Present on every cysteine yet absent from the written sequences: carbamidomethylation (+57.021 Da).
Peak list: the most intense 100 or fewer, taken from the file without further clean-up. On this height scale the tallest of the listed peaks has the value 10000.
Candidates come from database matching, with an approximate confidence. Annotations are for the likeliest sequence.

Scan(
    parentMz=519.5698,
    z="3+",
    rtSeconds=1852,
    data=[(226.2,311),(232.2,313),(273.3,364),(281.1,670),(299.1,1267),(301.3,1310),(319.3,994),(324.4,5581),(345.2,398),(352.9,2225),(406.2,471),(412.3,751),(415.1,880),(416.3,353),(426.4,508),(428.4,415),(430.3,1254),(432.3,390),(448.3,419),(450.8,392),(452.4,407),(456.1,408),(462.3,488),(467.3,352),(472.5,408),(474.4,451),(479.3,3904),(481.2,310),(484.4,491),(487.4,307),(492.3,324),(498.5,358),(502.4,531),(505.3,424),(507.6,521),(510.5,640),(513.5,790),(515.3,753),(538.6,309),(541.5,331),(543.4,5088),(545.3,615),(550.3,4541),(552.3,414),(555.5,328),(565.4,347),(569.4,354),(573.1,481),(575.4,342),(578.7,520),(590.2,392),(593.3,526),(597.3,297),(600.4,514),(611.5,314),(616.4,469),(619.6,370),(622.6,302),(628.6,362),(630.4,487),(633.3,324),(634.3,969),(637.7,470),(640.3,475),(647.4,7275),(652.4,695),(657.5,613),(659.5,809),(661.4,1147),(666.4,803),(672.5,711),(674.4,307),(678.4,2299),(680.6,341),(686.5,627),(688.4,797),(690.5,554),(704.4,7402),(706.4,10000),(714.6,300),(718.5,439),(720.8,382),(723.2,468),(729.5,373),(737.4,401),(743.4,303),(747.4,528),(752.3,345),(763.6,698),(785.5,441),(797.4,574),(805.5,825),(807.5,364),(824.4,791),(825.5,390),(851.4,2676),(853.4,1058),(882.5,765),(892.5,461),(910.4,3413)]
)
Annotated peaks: 232.2 is y2+, 301.3 is b2+ or y3-H2O+, 319.3 is y3+, 324.4 is y6++, 352.9 is y7++, 430.3 is b3+, 479.3 is y4+, 543.4 is b4+, 550.3 is y5+, 647.4 is y6+, 678.4 is a5+, 704.4 is y7+, 706.4 is b5+, 851.4 is y8+, 853.4 is b6+, 910.4 is b7+
Peptide call: HYELYFGPACSGR
Match confidence: high, 99%
Modified residues: only the fixed ones
Molecular formula: C70H97N19O20S
Monoisotopic mass: 1555.6878 Da
Cleavages seen: 9 of 12
Precursor neutral mass: 1555.688 Da
Residues the ladder does not order: H1-E3, G12-R13

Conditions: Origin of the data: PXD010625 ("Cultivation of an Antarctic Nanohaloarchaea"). The peptides result from digestion with trypsin. Recorded on Orbitrap Fusion Lumos. Low-resolution MS/MS; allow 0.5 m/z on fragment masses.